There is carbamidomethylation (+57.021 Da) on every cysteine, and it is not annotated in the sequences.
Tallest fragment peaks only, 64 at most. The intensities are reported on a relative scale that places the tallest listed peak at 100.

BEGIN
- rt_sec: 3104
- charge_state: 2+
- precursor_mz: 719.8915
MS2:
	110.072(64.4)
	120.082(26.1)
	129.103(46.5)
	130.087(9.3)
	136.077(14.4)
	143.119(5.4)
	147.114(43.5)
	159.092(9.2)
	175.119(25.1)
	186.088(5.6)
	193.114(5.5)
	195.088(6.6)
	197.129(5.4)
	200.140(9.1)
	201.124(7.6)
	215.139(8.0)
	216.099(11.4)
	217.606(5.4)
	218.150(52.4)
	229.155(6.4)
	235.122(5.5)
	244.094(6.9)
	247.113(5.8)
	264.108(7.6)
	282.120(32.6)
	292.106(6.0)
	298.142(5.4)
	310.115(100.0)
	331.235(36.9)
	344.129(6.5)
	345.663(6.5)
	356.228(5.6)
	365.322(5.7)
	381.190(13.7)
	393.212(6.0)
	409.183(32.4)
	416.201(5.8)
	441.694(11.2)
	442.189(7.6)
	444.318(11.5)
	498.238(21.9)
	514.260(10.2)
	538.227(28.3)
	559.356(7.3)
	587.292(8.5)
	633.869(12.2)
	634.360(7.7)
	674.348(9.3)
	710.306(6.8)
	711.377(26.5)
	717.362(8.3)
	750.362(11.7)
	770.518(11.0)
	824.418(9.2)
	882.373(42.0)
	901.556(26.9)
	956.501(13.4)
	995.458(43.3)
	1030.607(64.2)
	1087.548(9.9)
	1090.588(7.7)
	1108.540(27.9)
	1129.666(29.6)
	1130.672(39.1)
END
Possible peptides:
  N(deam)GHVEMVNLLLAK 99%
Mods: deamidation on N1
Calculated mass: 1437.7650 Da
Backbone bonds with an ion: 10 of 12
Protein's organism: Homo sapiens
Neutral mass: 1437.768 Da
Annotated peaks: 147.114 [y(1)], 218.150 [y(2)], 331.235 [y(3)], 444.318 [y(4)], 770.518 [y(7)], 901.556 [y(8)], 1030.607 [y(9)], 1129.666 [y(10)], 633.869 [y(11)++], 310.115 [b(3)], 409.183 [b(4)], 538.227 [b(5)], 882.373 [b(8)], 441.694 [b(8)++], 995.458 [b(9)], 498.238 [b(9)++], 1108.540 [b(10)], 129.103 [y(1)-H2O], 130.087 [y(1)-NH3], 200.140 [y(2)-H2O], 201.124 [y(2)-NH3], 292.106 [b(3)-H2O], 282.120 [a(3)], 381.190 [a(4)], 711.377 [parent-NH3++], 195.088 [internal GH], 110.072 [Imm-H], 1130.672 [y(10) M+1]

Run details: The sample under study is from Homo sapiens. Which fragmentation method? HCD.